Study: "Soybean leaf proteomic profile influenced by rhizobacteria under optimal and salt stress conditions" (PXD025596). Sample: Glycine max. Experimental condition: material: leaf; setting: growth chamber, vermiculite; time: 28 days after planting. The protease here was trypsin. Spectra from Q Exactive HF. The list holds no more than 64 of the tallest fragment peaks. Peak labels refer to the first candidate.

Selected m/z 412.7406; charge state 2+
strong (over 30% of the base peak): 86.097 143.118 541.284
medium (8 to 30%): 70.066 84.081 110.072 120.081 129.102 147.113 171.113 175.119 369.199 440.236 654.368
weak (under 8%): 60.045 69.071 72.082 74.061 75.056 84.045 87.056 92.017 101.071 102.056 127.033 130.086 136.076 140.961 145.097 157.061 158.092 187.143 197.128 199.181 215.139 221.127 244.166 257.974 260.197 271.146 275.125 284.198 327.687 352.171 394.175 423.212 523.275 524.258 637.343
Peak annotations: T immonium (74.061), L/I immonium (86.097), H immonium (110.072), a2 (143.118), y1-NH3 (158.092), b2 (171.113), y1 (175.119), int. IT-CO (187.143), int. IT-H2O (197.128), int. IT (215.139), y5 2+ (271.146), b3 (284.198), y6 2+ (327.687), y3-NH3 (352.171), y3 (369.199), y4-NH3 (423.212), y4 (440.236), y5-H2O (523.275), y5-NH3 (524.258), y5 (541.284), y6-NH3 (637.343), y6 (654.368)
Interpretation: GIITAGHR
Estimated probability: 0.95
Runners-up: none in contention
PTMs: none
Formula: C35H61N13O10
Bonds covered: 5 of 7
Neutral mass: 823.467 Da
Order taken from the database: G1-I2, G6-H7